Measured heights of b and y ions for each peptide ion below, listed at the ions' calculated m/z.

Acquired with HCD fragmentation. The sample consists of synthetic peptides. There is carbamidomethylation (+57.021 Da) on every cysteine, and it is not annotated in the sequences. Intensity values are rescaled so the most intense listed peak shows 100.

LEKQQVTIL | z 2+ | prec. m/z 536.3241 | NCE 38
132.102 ... 100.0 y1
243.134 ... 62.8 b2
245.186 ... 89.3 y2
371.229 ... 17.0 b3
479.782 ... 11.7 y8^2
499.287 ... 44.3 b4
627.346 ... 52.4 b5
726.414 ... 22.3 b6
827.462 ... 34.2 b7

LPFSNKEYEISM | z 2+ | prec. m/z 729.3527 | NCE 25
150.058 ... 18.3 y1
211.144 ... 14.6 b2
237.090 ... 100.0 y2
350.174 ... 10.7 y3
358.213 ... 10.1 b3
445.245 ... 2.6 b4
479.217 ... 3.9 y4
490.248 ... 2.8 b8^2
554.769 ... 39.9 b9^2
559.287 ... 5.1 b5
611.311 ... 59.0 b10^2
624.284 ... 3.7 y10^2
642.280 ... 3.0 y5
654.827 ... 46.6 b11^2
672.811 ... 65.7 y11^2
687.382 ... 4.2 b6
816.425 ... 7.7 b7
899.418 ... 3.0 y7
979.488 ... 11.5 b8
1013.461 ... 5.6 y8
1100.493 ... 14.4 y9
1108.531 ... 66.8 b9
1221.615 ... 63.2 b10
1247.561 ... 21.5 y10
1308.647 ... 9.9 b11
1344.614 ... 4.7 y11

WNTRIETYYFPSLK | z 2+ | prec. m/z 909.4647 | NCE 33
147.113 ... 20.9 y1
260.197 ... 21.7 y2
347.229 ... 10.8 y3
444.282 ... 100.0 y4
509.766 ... 3.0 y8^2
532.762 ... 5.1 b8^2
558.278 ... 4.7 b4
591.350 ... 15.2 y5
614.293 ... 6.1 b9^2
754.413 ... 5.5 y6
800.405 ... 8.5 b6
901.453 ... 16.2 b7
1018.524 ... 3.6 y8
1064.516 ... 32.2 b8
1227.579 ... 59.5 b9
1260.651 ... 3.8 y10
1374.648 ... 80.7 b10
1558.733 ... 12.3 b12
1671.817 ... 6.3 b13

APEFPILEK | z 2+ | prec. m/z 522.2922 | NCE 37
147.113 ... 51.8 y1
169.097 ... 49.5 b2
276.155 ... 31.4 y2
298.140 ... 33.7 b3
300.192 ... 11.9 y5^2
389.239 ... 69.0 y3
445.208 ... 7.2 b4
486.774 ... 30.8 y8^2
502.324 ... 11.6 y4
542.261 ... 2.6 b5
599.376 ... 100.0 y5
655.345 ... 3.8 b6
746.445 ... 57.1 y6
875.487 ... 27.7 y7
972.540 ... 5.5 y8

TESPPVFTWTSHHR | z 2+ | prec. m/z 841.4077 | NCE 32
175.119 ... 14.6 y1
231.098 ... 11.2 b2
312.178 ... 8.0 y2
318.130 ... 3.4 b3
449.237 ... 2.2 y3
536.260 ... 9.6 y8^2
536.269 ... 9.6 y4
611.304 ... 3.0 b6
634.320 ... 15.5 y10^2
637.316 ... 9.8 y5
682.847 ... 100.0 y11^2
726.363 ... 15.0 y12^2
823.396 ... 22.7 y6
924.443 ... 23.0 y7
1071.512 ... 28.8 y8
1170.580 ... 6.5 y9
1267.633 ... 32.3 y10
1364.686 ... 3.7 y11
1451.718 ... 2.3 y12

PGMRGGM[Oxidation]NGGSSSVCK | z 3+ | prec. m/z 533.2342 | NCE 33
147.113 ... 36.7 y1
155.081 ... 11.7 b2
278.637 ... 4.6 b6^2
307.143 ... 93.8 y2
352.154 ... 31.4 b7^2
406.212 ... 19.4 y3
409.176 ... 30.3 b8^2
437.687 ... 20.4 b9^2
442.223 ... 9.0 b4
466.197 ... 12.2 b10^2
493.244 ... 24.1 y4
509.713 ... 11.9 b11^2
578.740 ... 20.1 y12^2
580.276 ... 40.0 y5
596.745 ... 13.5 b13^2
667.308 ... 35.9 y6
703.301 ... 23.0 b7
722.310 ... 14.5 y14^2
724.329 ... 44.7 y7
750.821 ... 100.0 y15^2
781.351 ... 37.8 y8
895.394 ... 10.3 y9

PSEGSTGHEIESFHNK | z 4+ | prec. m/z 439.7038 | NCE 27
147.113 ... 36.0 y1
185.092 ... 26.1 b2
261.156 ... 28.4 y2
316.661 ... 16.5 y5^2
377.162 ... 13.9 b8^2
380.853 ... 15.7 y9^3
398.215 ... 44.6 y3
441.683 ... 40.2 b9^2
498.225 ... 18.6 b10^2
570.775 ... 21.8 y9^2
599.286 ... 13.7 y10^2
632.315 ... 50.1 y5
649.810 ... 17.6 y11^2
693.326 ... 17.0 y12^2
721.837 ... 100.0 y13^2
761.358 ... 17.5 y6

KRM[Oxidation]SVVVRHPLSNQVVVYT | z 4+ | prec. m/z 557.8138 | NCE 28
120.066 ... 28.3 y1
283.129 ... 38.2 y2
440.596 ... 5.2 b11^3
469.606 ... 2.0 b12^3
486.792 ... 2.0 b8^2
507.621 ... 4.0 b13^3
550.307 ... 100.0 b14^3
555.322 ... 10.6 b9^2
583.330 ... 93.5 b15^3
616.353 ... 56.7 b16^3
649.375 ... 11.1 b17^3
660.390 ... 5.4 b11^2
760.928 ... 5.1 b13^2
824.957 ... 38.3 b14^2
874.491 ... 38.9 b15^2
924.025 ... 31.6 b16^2
973.559 ... 11.0 b17^2

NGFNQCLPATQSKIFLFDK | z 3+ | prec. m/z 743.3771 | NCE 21
147.113 ... 6.9 y1
319.140 ... 18.0 b3
433.183 ... 10.9 b4
522.292 ... 4.3 y4
561.242 ... 11.4 b5
613.843 ... 5.0 y10^2
649.361 ... 6.6 y11^2
697.888 ... 100.0 y12^2
754.430 ... 50.0 y13^2
782.445 ... 8.1 y6
834.445 ... 78.0 y14^2
898.474 ... 36.0 y15^2
955.496 ... 56.5 y16^2
1041.509 ... 6.6 b18^2
1394.768 ... 6.5 y12

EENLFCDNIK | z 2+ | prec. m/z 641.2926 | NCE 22
147.113 ... 12.0 y1
259.092 ... 11.1 b2
373.135 ... 12.4 b3
486.219 ... 4.3 b4
489.267 ... 8.7 y4
512.250 ... 11.0 y8^2
633.288 ... 3.9 b5
649.297 ... 50.2 y5
796.366 ... 100.0 y6
909.450 ... 12.4 y7
1023.493 ... 17.9 y8